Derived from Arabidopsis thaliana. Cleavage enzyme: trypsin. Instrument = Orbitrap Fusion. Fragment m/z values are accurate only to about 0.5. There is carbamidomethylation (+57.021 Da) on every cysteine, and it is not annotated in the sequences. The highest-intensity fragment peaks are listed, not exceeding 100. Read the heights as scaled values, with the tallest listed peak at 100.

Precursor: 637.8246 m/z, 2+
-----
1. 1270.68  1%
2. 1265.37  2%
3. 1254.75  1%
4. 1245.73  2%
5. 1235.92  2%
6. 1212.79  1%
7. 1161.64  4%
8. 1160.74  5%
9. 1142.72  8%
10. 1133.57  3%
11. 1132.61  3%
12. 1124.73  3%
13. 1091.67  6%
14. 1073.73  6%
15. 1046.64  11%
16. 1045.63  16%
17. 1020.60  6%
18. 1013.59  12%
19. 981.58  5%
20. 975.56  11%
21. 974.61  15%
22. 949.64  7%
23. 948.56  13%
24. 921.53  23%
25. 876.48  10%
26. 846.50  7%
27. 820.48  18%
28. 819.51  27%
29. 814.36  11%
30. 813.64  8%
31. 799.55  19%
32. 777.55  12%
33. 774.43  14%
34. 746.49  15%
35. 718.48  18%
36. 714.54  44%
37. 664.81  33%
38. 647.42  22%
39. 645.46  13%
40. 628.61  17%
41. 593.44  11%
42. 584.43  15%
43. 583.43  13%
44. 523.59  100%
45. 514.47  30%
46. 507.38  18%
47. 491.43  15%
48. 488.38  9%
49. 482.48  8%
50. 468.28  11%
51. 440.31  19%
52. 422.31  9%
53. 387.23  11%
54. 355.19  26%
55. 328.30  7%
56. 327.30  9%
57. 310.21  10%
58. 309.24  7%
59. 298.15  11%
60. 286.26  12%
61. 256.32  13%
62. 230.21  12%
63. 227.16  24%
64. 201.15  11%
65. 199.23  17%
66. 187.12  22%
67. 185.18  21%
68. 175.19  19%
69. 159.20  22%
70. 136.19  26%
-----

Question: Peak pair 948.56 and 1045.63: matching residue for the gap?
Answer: The step is 97.07; proline (P) has residue mass 97.05 and matches it.

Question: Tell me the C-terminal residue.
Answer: Residue: arginine (R).

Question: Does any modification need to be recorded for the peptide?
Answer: Yes, the peptide is modified: oxidation on M8.

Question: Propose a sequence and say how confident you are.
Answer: DNPETALM(ox)VLR (firm, 99%)

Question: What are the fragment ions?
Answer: 175.19 [y1], 230.21 [b2], 309.24 [b3-H2O], 310.21 [b3-NH3], 327.30 [b3], 387.23 [y3], 514.47 [y9-H2O 2+], 523.59 [y9 2+], 647.42 [y5], 718.48 [y6], 819.51 [y7], 820.48 [y7 isotope], 948.56 [y8], 949.64 [y8 isotope], 1045.63 [y9], 1046.64 [y9 isotope]

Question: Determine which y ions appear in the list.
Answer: y1, y3, y5, y6, y7, y8 and y9.

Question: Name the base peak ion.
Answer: Peak m/z 523.59 -> y9 2+: the last 9 residues (PETALMVLR), charge 2+.